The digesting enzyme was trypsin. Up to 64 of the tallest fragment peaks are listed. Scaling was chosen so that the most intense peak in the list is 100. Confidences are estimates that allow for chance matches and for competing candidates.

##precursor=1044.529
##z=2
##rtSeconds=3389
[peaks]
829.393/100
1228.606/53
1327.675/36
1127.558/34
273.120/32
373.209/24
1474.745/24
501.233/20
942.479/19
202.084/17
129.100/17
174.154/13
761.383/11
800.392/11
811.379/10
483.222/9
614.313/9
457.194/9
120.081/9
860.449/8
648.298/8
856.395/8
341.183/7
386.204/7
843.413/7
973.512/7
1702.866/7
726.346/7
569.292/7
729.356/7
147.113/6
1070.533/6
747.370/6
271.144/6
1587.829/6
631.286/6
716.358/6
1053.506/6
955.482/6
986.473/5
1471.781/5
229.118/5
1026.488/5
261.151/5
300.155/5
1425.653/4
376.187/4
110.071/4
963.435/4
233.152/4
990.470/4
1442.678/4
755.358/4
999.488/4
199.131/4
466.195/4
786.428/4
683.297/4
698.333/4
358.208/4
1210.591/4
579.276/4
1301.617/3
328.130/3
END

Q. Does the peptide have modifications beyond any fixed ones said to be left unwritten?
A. The answer is no.

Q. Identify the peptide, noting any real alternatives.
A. SNAIDLFVTGQIPTEEPEK, almost certain, 99%

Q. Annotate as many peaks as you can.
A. 120.081 (imm(F)), 147.113 (y1+), 202.084 (b2+), 229.118 (internal ID), 273.120 (b3+), 300.155 (internal AID), 358.208 (a4+), 373.209 (y3+), 376.187 (internal DLF), 386.204 (b4+), 457.194 (internal PTEE), 483.222 (b5-H2O+), 501.233 (b5+), 614.313 (b6+), 729.356 (y13-NH3++), 761.383 (b7+), 811.379 (y7-H2O+), 829.393 (y7+), 860.449 (b8+), 942.479 (y8+), 1053.506 (y9-NH3+), 1070.533 (y9+), 1127.558 (y10+), 1210.591 (y11-H2O+), 1228.606 (y11+), 1327.675 (y12+), 1474.745 (y13+), 1587.829 (y14+), 1702.866 (y15+)

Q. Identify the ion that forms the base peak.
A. The ion y7+ gives the peak at m/z 829.393; it corresponds to the last 7 residues (PTEEPEK), charge 1+.

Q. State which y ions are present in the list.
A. y1, y3, y7, y8, y9, y10, y11, y12, y13, y14 and y15.